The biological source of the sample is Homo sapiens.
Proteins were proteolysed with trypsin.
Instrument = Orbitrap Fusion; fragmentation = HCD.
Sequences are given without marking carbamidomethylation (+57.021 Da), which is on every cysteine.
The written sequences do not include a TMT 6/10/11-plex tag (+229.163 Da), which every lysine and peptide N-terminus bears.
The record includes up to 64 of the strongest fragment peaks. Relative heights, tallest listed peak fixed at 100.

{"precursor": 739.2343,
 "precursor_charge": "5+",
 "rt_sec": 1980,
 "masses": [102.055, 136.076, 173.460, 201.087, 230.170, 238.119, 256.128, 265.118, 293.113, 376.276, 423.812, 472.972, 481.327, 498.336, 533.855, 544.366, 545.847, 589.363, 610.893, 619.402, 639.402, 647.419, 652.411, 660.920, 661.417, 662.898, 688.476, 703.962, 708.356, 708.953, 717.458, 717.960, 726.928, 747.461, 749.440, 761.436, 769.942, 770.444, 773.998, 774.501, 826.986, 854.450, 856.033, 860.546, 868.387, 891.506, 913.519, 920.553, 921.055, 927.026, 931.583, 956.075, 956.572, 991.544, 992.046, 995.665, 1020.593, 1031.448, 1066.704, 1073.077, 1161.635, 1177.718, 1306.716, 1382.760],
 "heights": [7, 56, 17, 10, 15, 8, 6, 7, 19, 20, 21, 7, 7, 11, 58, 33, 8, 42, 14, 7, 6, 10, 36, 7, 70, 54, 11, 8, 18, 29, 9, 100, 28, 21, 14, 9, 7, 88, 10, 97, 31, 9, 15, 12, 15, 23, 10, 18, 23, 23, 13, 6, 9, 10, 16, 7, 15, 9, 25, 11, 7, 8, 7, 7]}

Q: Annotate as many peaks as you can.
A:
376.276  y(1) +K
423.812  y(3)^2 +IK
481.327  y(4)^2 +D
545.847  y(5)^2 +E
1177.718  y(6) +S
589.363  y(6)^2
662.898  y(7)^2 +F
726.928  y(8)^2 +Q
770.444  y(9)^2 +S
826.986  y(10)^2 +L
891.506  y(11)^2 +E
927.026  y(12)^2 +A
991.544  y(13)^2 +E
1073.077  y(14)^2 +Y
688.476  b(2) +TK
995.665  b(5) +PPL
498.336  b(5)^2
1066.704  b(6) +A
533.855  b(6)^2
610.893  b(8)^2 +PG
661.417  b(9)^2 +T
717.960  b(10)^2 +I
774.501  b(11)^2 +L
856.033  b(12)^2 +Y
920.553  b(13)^2 +E
956.075  b(14)^2 +A
1020.593  b(15)^2 +E
761.436  y(9)-H2O^2
652.411  b(9)-H2O^2
708.953  b(10)-H2O^2
201.087  internal EA
238.119  internal PGT-H2O
256.128  internal PGT
265.118  internal YE-CO
293.113  internal YE
102.055  imm. E
136.076  imm. Y
230.170  tag ion
921.055  b(13)^2 isotope
956.572  b(14)^2 isotope
992.046  y(13)^2 isotope

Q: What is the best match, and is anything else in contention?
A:
1. TKPPLAPGTILYEAELSQFSEDIKK (confidence 0.99)

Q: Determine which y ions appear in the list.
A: y1, y3, y4, y5, y6, y7, y8, y9, y10, y11, y12, y13 and y14.

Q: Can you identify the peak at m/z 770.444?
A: The peak at m/z 770.444 is the ion y(9)^2, which here means the last 9 residues (SQFSEDIKK), charge 2+.

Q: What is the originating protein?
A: Protein Niban 1 (NIBAN1, Q9BZQ8), residues 61 to 85.